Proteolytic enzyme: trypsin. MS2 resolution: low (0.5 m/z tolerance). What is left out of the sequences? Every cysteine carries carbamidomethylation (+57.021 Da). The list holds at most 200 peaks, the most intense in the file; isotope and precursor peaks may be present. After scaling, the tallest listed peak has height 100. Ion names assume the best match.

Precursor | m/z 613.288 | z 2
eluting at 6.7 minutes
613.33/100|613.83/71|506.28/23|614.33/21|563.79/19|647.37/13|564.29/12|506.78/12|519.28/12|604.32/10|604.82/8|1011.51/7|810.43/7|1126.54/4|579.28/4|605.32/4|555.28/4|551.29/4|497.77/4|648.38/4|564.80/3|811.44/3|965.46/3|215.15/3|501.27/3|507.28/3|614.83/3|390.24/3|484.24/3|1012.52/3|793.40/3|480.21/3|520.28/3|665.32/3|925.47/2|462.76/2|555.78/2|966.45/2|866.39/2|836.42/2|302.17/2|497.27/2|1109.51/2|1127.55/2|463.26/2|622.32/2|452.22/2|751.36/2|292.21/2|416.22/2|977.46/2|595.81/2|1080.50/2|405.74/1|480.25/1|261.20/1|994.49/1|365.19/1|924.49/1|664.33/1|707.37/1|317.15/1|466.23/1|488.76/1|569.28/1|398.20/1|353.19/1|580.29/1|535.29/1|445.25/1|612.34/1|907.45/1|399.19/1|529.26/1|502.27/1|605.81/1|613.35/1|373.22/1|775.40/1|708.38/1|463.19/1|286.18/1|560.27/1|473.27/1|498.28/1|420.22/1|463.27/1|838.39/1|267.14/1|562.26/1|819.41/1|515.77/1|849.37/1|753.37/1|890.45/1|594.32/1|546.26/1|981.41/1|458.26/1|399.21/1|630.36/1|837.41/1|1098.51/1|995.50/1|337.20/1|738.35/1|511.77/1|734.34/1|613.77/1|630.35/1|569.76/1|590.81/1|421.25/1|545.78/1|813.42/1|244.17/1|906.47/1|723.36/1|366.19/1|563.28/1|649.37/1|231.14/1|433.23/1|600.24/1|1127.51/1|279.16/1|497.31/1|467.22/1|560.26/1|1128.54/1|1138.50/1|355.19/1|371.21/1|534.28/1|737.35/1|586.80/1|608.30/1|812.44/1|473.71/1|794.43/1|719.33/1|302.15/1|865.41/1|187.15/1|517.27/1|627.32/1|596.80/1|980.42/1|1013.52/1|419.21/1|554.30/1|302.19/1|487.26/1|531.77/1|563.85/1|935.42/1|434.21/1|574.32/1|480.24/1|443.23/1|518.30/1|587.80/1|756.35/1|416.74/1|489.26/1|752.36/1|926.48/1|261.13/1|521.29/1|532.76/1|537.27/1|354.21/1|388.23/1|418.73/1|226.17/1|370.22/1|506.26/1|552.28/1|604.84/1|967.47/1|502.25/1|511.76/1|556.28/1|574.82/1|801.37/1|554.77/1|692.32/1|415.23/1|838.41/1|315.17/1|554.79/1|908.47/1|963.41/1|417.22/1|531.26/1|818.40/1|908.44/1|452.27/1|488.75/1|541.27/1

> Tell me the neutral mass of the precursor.
From (m/z − 1.00728) × 2 we get 1224.561 Da.

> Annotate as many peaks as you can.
{"187.15": "a2", "215.15": "b2", "261.20": "y2", "302.17": "b3", "388.23": "a4", "390.24": "y3", "398.20": "b4-H2O", "416.22": "b4", "462.76": "y7^2+", "497.27": "y8-H2O^2+", "501.27": "y4-H2O", "502.25": "y4-H2O iso1", "506.28": "y8^2+", "519.28": "y4", "520.28": "y4 iso1", "551.29": "a5", "562.26": "b5-NH3", "563.79": "y9^2+", "579.28": "b5", "580.29": "b5 iso1", "604.32": "prec-H2O^2+", "647.37": "y5", "648.38": "y5 iso1", "707.37": "b6", "793.40": "y6-NH3", "794.43": "y6-NH3 iso1", "810.43": "y6", "811.44": "y6 iso1", "818.40": "b7-H2O", "819.41": "b7-NH3", "836.42": "b7", "837.41": "b7 iso1", "906.47": "y7-H2O", "924.49": "y7", "965.46": "b8", "966.45": "b8 iso1", "1011.51": "y8", "1012.52": "y8 iso1", "1109.51": "y9-NH3", "1126.54": "y9", "1127.51": "y9 iso1"}

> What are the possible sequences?
VDSNYKEENK, very strong, 99%

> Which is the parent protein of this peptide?
Protein SSO1 (SSO1, P32867), residues 132 to 141.